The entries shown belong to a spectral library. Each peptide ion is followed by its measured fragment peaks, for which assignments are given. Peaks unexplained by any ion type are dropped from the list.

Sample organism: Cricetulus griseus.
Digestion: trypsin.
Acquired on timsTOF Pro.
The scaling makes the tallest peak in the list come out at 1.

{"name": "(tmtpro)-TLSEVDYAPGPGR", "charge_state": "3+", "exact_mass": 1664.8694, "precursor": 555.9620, "mz": [136.076,175.119,212.104,215.114,369.187,386.216,406.261,483.266,519.341,554.303,578.386,588.367,606.376,707.424,717.370,735.419,832.394,949.514], "intensity": [1.00,0.15,0.03,0.04,0.05,0.10,0.15,0.40,0.12,0.08,0.06,0.11,0.14,0.09,0.20,0.34,0.17,0.19], "annotation": ["Y immonium","y1","GPG internal","y2-NH3","y4-NH3","y4","b1","y5","b2","y6","a3","b3-H2O","b3","a4","y7","b4","y8","b6"]}
Conf.: 99%

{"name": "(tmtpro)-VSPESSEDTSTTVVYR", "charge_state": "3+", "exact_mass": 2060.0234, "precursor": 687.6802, "mz": [102.056,136.077,376.295,401.167,404.286,437.253,473.306,491.314,536.321,637.368,689.412,717.407,738.409,786.437,804.440,825.450,873.461,891.473,926.485,1023.507,1041.516,1152.550], "intensity": [0.15,0.70,0.12,0.11,0.29,0.10,0.34,1.00,0.13,0.32,0.13,0.89,0.36,0.12,0.28,0.59,0.18,0.14,0.33,0.07,0.48,0.06], "annotation": ["E immonium","Y immonium","a1","SPES internal","b1","y3","b2-H2O","b2","y4","y5","a4","b4","y6","b5-H2O","b5","y7","b6-H2O","b6","y8","y9-H2O","y9","y10-H2O"]}
Conf.: 99%